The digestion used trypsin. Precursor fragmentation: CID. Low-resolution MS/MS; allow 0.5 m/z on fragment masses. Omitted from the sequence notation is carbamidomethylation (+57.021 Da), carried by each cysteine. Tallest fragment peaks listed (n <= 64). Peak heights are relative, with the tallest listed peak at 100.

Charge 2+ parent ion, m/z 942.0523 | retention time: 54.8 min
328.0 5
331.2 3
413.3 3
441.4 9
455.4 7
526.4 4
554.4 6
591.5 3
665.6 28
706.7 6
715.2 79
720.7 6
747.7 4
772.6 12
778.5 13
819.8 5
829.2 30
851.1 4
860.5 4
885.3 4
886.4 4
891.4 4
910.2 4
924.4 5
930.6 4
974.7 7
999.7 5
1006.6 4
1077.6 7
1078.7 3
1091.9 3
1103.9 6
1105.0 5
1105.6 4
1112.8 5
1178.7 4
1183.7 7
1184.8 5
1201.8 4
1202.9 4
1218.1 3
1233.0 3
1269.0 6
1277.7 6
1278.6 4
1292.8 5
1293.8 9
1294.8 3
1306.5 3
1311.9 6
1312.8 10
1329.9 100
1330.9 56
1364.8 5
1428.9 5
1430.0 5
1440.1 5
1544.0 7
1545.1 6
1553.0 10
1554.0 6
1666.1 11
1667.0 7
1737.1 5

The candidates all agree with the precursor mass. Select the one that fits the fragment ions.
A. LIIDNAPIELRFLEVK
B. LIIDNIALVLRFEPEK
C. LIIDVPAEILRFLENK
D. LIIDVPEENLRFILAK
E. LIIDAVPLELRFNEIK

D = LIIDVPEENLRFILAK.

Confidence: very strong
Peak assignments:
331.2,y3
591.5,y5
747.7,y6
974.7,y8
1103.9,y9
1329.9,y11
665.6,y11++
1428.9,y12
715.2,y12++
1544.0,y13
772.6,y13++
829.2,y14++
455.4,b4
554.4,b5
1292.8,b11
1440.1,b12
1553.0,b13
1666.1,b14
1737.1,b15
1311.9,y11-H2O
1312.8,y11-NH3
1006.6,b9-NH3
526.4,a5
1105.0,y9 isotope
1330.9,y11 isotope
1430.0,y12 isotope
1545.1,y13 isotope
1554.0,b13 isotope
1667.0,b14 isotope